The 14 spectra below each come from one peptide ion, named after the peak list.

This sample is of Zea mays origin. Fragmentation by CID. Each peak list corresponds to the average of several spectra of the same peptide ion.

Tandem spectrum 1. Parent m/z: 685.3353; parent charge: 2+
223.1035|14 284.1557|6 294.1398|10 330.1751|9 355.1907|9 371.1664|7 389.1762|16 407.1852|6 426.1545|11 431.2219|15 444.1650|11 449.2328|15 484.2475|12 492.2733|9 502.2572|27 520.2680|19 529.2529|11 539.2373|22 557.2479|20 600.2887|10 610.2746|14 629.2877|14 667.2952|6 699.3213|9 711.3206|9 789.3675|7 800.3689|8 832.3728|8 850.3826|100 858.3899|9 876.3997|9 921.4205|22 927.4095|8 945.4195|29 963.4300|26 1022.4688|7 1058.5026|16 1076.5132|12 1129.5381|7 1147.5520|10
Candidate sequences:
1) FSITAPN(deam)GSSIAGF [99%]
Fragment annotation: 223.1035: y2 | 294.1398: y3 | 330.1751: b3-H2O | 431.2219: b4-H2O | 444.1650: PN(deam)GSS internal | 449.2328: b4 | 492.2733: a5 | 502.2572: b5-H2O | 520.2680: b5 | 557.2479: PN(deam)GSSI internal | 789.3675: b8 | 832.3728: y9-H2O | 850.3826: y9 | 858.3899: b9-H2O | 876.3997: b9 | 921.4205: y10 | 945.4195: b10-H2O | 963.4300: b10 | 1022.4688: y11 | 1058.5026: b11-H2O | 1076.5132: b11 | 1129.5381: b12-H2O | 1147.5520: b12

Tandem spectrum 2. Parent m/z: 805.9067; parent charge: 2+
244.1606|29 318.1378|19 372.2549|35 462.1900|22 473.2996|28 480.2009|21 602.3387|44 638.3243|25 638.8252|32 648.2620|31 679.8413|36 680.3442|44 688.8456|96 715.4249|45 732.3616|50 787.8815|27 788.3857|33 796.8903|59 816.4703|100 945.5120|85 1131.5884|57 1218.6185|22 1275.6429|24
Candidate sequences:
1) FSTGSWETLETKPK [99%]
Fragment annotation: 244.1606: y2 | 318.1378: b3-H2O | 372.2549: y3 | 462.1900: b5-H2O | 473.2996: y4 | 480.2009: b5 | 602.3387: y5 | 638.3243: y11^2 | 638.8252: y11^2+i | 648.2620: b6-H2O | 679.8413: y12-H2O^2 | 680.3442: y12-H2O^2+i | 688.8456: y12^2 | 715.4249: y6 | 732.3616: y13^2 | 796.8903: p-H2O^2 | 816.4703: y7 | 945.5120: y8 | 1131.5884: y9 | 1218.6185: y10 | 1275.6429: y11

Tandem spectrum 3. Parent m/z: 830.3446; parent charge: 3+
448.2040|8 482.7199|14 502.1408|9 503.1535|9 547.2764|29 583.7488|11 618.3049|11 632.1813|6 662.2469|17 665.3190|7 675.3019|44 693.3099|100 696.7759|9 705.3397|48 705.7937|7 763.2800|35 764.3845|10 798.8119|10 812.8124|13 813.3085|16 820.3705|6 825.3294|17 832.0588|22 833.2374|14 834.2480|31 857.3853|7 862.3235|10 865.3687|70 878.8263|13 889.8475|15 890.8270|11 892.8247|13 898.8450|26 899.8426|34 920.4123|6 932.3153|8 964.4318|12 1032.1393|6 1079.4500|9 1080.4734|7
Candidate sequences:
1) EHPDTIPEC(cam)DESDVC(cam)SAVDSAR [90%]
Fragment annotation: 448.2040: y4 | 482.7199: y9^2 | 547.2764: y5 | 583.7488: y11^2 | 618.3049: y6 | 662.2469: b11^2 | 665.3190: a6 | 675.3019: b6-H2O | 693.3099: b6 | 705.3397: y7 | 705.7937: y13^2 | 763.2800: b13^2 | 812.8124: b14^2 | 813.3085: b14^2+i | 865.3687: y8 | 889.8475: y16-H2O^2 | 892.8247: b15^2 | 898.8450: y16^2 | 964.4318: y9

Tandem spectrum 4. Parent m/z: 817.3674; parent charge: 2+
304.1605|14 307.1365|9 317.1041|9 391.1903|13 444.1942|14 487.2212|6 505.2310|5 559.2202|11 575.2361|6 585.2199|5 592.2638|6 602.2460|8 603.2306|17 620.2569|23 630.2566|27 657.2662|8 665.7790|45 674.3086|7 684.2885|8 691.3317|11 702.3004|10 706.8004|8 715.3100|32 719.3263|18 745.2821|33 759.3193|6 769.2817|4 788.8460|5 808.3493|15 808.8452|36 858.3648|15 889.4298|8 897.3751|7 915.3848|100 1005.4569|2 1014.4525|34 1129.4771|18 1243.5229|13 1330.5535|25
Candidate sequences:
1) GFVSNDVGLDADHC(cam)K [99%]
Fragment annotation: 304.1605: b3 | 307.1365: y2 | 317.1041: SND internal | 391.1903: b4 | 444.1942: y3 | 487.2212: b5-H2O | 505.2310: b5 | 559.2202: y4 | 592.2638: a6 | 602.2460: b6-H2O | 603.2306: b6-NH3 | 620.2569: b6 | 630.2566: y5 | 657.2662: y12-NH3^2 | 665.7790: y12^2 | 691.3317: a7 | 702.3004: b7-NH3 | 706.8004: y13-NH3^2 | 715.3100: y13^2 | 719.3263: b7 | 745.2821: y6 | 759.3193: b8-NH3 | 788.8460: y14^2 | 808.3493: p-H2O^2 | 808.8452: p-NH3^2 | 858.3648: y7 | 889.4298: b9 | 897.3751: y8-H2O | 915.3848: y8 | 1014.4525: y9 | 1129.4771: y10 | 1243.5229: y11 | 1330.5535: y12

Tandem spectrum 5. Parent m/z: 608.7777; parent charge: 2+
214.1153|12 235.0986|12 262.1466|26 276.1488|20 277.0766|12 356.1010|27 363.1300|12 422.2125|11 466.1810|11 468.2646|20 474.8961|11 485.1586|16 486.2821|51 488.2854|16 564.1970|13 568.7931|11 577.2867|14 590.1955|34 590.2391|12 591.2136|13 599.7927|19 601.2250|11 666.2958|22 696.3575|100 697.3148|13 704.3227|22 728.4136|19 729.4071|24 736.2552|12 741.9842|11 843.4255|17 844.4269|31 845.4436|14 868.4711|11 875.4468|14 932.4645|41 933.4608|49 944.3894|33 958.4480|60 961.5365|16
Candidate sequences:
1) EEDFSYLASR [90%]
Fragment annotation: 262.1466: y2 | 356.1010: b3-H2O | 422.2125: y7^2 | 590.1955: b5-H2O | 696.3575: y6 | 843.4255: y7 | 958.4480: y8

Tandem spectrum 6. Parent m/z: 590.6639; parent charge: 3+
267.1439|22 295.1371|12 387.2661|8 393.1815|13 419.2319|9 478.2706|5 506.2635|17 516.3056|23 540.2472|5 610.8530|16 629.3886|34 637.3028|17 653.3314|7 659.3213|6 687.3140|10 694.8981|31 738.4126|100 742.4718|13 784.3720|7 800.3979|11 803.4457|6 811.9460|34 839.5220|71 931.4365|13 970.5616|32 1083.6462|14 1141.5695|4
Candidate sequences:
1) FFSPAHIMPLLEIVR [99%]
Fragment annotation: 267.1439: a2 | 295.1371: b2 | 387.2661: y3 | 393.1815: SPAH internal | 419.2319: PAHI internal | 516.3056: y4 | 610.8530: y10^2 | 629.3886: y5 | 659.3213: a6 | 687.3140: b6 | 694.8981: y12^2 | 738.4126: y13^2 | 742.4718: y6 | 800.3979: b7 | 811.9460: y14^2 | 839.5220: y7 | 931.4365: b8 | 970.5616: y8 | 1083.6462: y9 | 1141.5695: b10

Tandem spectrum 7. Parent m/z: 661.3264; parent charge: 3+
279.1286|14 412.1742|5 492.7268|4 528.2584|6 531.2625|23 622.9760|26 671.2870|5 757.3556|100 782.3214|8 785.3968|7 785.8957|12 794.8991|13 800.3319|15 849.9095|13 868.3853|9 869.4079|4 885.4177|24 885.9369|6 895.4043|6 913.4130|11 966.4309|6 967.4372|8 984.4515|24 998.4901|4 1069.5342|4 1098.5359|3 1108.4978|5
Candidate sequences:
1) GGDGGIDVELALQPEPMQR [90%]
Fragment annotation: 531.2625: y4 | 671.2870: b8 | 757.3556: y6 | 782.3214: b9-H2O | 800.3319: b9 | 868.3853: y7-NH3 | 885.4177: y7 | 895.4043: b10-H2O | 913.4130: b10 | 966.4309: b11-H2O | 984.4515: b11 | 998.4901: y8 | 1069.5342: y9

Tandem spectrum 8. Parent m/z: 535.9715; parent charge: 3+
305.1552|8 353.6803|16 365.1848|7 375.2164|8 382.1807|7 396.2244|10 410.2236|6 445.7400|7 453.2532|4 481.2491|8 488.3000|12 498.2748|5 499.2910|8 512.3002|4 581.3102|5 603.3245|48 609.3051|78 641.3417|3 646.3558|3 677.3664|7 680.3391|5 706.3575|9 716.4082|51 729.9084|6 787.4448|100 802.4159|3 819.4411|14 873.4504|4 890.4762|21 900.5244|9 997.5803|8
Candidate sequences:
1) FPHVQPLAIDLVEK [99%]
Fragment annotation: 305.1552: b5^2 | 353.6803: b6^2 | 365.1848: HVQ internal | 375.2164: y3 | 382.1807: b3 | 410.2236: b7^2 | 445.7400: b8^2 | 453.2532: a4 | 481.2491: b4 | 488.3000: y4 | 499.2910: y9^2 | 581.3102: a5 | 603.3245: y5 | 609.3051: b5 | 706.3575: b6 | 716.4082: y6 | 729.9084: y13^2 | 787.4448: y7 | 802.4159: b7-NH3 | 819.4411: b7 | 873.4504: b8-NH3 | 890.4762: b8 | 900.5244: y8 | 997.5803: y9

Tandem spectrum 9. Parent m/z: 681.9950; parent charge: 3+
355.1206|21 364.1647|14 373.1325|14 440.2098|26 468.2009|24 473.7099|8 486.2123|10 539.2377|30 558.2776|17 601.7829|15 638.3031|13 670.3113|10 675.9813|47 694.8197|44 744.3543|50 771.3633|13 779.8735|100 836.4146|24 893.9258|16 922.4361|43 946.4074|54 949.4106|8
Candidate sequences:
1) EAGDIAVWQKPYNHAGC(cam)K [99%]
Fragment annotation: 355.1206: b4-H2O | 373.1325: b4 | 468.2009: b5-H2O | 473.7099: y8^2 | 486.2123: b5 | 539.2377: b6-H2O | 601.7829: y10^2 | 638.3031: b7-H2O | 675.9813: p-H2O^3 | 694.8197: y11^2 | 744.3543: y12^2 | 771.3633: y13-NH3^2 | 779.8735: y13^2 | 836.4146: y14^2 | 893.9258: y15^2 | 922.4361: y16^2 | 946.4074: y8

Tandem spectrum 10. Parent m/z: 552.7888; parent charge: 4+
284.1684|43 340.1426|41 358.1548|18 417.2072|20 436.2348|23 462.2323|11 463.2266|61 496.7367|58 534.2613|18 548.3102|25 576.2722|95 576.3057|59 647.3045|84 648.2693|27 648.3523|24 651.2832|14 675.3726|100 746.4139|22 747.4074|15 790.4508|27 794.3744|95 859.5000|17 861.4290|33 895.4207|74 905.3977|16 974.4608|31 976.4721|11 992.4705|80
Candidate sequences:
1) ELDAPVEHIVLPTFAYEHK [90%]
Fragment annotation: 284.1684: y2 | 340.1426: b3-H2O | 358.1548: b3 | 417.2072: PTFA internal | 463.2266: PVEH internal | 496.7367: y8^2 | 576.2722: y4 | 576.3057: PVEHI internal | 647.3045: y5 | 648.3523: b12-H2O^2 | 675.3726: PVEHIV internal | 794.3744: y6 | 895.4207: y7 | 974.4608: y8-H2O | 992.4705: y8

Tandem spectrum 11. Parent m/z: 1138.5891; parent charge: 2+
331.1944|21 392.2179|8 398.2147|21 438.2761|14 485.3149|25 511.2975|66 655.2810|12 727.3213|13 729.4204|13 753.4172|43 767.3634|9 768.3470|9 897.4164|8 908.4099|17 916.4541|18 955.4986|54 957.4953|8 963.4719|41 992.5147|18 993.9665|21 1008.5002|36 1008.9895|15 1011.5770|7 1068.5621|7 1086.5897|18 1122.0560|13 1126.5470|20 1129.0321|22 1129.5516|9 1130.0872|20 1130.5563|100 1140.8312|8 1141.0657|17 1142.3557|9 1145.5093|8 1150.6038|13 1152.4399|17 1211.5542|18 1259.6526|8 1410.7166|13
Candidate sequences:
1) FLHIIENSPVYPVIYDSNR [90%]
Fragment annotation: 398.2147: b3 | 511.2975: b4 | 753.4172: b6 | 767.3634: y6 | 963.4719: y8 | 1008.5002: y17^2 | 1008.9895: y17^2+i | 1126.5470: y9 | 1129.5516: p-H2O^2 | 1130.0872: p-NH3^2 | 1150.6038: b10 | 1410.7166: b12

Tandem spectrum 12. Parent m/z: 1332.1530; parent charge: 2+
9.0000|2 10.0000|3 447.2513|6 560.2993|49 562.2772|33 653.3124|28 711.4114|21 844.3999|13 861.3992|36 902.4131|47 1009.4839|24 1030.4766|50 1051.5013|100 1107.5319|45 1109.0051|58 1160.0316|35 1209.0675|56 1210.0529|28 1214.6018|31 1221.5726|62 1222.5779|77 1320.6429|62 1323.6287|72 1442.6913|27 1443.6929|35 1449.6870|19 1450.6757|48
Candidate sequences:
1) FVVTDPENQALEVNVFDWEQVGK [99%]
Fragment annotation: 447.2513: b4 | 560.2993: y5 | 562.2772: b5 | 653.3124: PENQAL internal | 861.3992: y7 | 902.4131: b8 | 1030.4766: b9 | 1051.5013: y18^2 | 1107.5319: y9 | 1109.0051: y19^2 | 1209.0675: y21^2 | 1214.6018: b11 | 1221.5726: y10 | 1222.5779: y10+i | 1320.6429: y11 | 1323.6287: p-NH3^2 | 1442.6913: b13 | 1443.6929: b13+i | 1449.6870: y12

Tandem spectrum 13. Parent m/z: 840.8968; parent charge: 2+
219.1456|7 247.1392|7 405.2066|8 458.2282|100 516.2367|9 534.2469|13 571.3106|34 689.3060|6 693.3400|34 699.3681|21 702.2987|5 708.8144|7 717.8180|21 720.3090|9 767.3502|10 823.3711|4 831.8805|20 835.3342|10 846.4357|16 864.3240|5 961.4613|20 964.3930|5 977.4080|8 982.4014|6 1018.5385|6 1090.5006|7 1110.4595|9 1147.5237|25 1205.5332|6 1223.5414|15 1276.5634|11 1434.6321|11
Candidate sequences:
1) FVGTEGEDFQLPEGR [99%]
Fragment annotation: 219.1456: a2 | 247.1392: b2 | 405.2066: b4 | 458.2282: y4 | 516.2367: b5-H2O | 534.2469: b5 | 571.3106: y5 | 689.3060: y12^2 | 699.3681: y6 | 702.2987: b7-H2O | 708.8144: y13-H2O^2 | 717.8180: y13^2 | 720.3090: b7 | 767.3502: y14^2 | 831.8805: p-H2O^2 | 835.3342: b8 | 846.4357: y7 | 961.4613: y8 | 964.3930: b9-H2O | 982.4014: b9 | 1090.5006: y9 | 1110.4595: b10 | 1147.5237: y10 | 1205.5332: b11-H2O | 1223.5414: b11 | 1276.5634: y11 | 1434.6321: y13

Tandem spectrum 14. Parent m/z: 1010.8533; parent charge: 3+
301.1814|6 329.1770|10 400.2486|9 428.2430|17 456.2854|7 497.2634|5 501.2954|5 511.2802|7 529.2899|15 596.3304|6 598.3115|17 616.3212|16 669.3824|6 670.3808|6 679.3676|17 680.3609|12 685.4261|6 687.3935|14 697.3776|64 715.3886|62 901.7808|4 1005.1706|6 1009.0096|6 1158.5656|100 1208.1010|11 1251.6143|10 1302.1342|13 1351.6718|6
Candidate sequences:
1) GTGIVTSVPSDSPDDFMALQDLVTKPALR [90%]
Fragment annotation: 301.1814: a4 | 329.1770: b4 | 400.2486: a5 | 428.2430: b5 | 456.2854: y4 | 501.2954: a6 | 511.2802: b6-H2O | 529.2899: b6 | 598.3115: b7-H2O | 616.3212: b7 | 685.4261: y6 | 687.3935: a8 | 697.3776: b8-H2O | 715.3886: b8 | 1005.1706: p-NH3^3 | 1009.0096: y18^2 | 1158.5656: y21^2 | 1208.1010: y22^2 | 1251.6143: y23^2 | 1302.1342: y24^2 | 1351.6718: y25^2